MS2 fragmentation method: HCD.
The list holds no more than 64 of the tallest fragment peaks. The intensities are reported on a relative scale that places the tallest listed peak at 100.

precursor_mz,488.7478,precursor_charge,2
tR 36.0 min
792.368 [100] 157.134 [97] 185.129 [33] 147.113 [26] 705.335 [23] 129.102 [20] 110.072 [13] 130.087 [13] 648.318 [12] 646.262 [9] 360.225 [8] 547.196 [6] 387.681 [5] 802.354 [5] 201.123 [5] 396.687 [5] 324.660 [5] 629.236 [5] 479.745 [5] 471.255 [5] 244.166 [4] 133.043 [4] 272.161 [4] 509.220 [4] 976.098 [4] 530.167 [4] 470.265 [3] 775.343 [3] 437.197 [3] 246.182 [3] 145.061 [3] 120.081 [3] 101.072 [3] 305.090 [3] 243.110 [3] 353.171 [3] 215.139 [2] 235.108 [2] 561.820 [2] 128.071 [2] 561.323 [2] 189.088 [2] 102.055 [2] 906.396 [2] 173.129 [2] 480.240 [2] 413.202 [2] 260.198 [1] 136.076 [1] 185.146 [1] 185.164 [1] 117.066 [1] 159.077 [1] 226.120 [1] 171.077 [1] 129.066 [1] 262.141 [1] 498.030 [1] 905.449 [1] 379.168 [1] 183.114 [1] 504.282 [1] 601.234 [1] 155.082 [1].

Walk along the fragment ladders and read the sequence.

Neutral mass 975.481 Da (precursor m/z 488.7478, 2+).

In the y series, reading runs from the C-terminus and begins at water plus a proton (19.018):
y1 147.113: +128.095 = K
y2 246.182: +99.069 = V
y3 360.225: +114.043 = N
y5 648.318: +288.093 = perhaps C(+57.02) + Q (order unknown)
y6 705.335: +57.017 = G
y7 792.368: +87.033 = S
y8 905.449: +113.081 = L/I
Subtract the last y ion from the whole peptide (MH+): 71.04 = A

b ladder (N-terminus first), start = proton (1.007):
b2 185.129: +184.122 = perhaps A + L/I (order unknown)
b3 272.161: +87.032 = S

Result: ALSG[gap 288.093]NVK, incomplete where a mass is shown. L = Leu or Ile.

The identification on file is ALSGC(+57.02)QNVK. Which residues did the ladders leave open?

The gap of 288.093 is C(+57.02)Q, calculated 288.089.
The whole peptide comes to 975.481 Da, against 975.481 measured.

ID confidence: confident
Ion assignments: 147.113 y(1), 246.182 y(2), 360.225 y(3), 648.318 y(5), 324.660 y(5) 2+, 705.335 y(6), 353.171 y(6) 2+, 792.368 y(7), 396.687 y(7) 2+, 905.449 y(8), 185.129 b(2), 272.161 b(3), 129.102 y(1)-H2O, 130.087 y(1)-NH3, 471.255 y(4)-NH3, 775.343 y(7)-NH3, 387.681 y(7)-H2O 2+, 157.134 a(2), 244.166 a(3), 479.745 parent-H2O 2+, 117.066 SG-CO internal, 145.061 SG internal, 173.129 LS-CO internal, 183.114 LS-H2O internal, 201.123 LS internal, 243.110 QN internal, 305.090 SGC(+57.02) internal, 101.072 imm Q, 133.043 imm C(cam)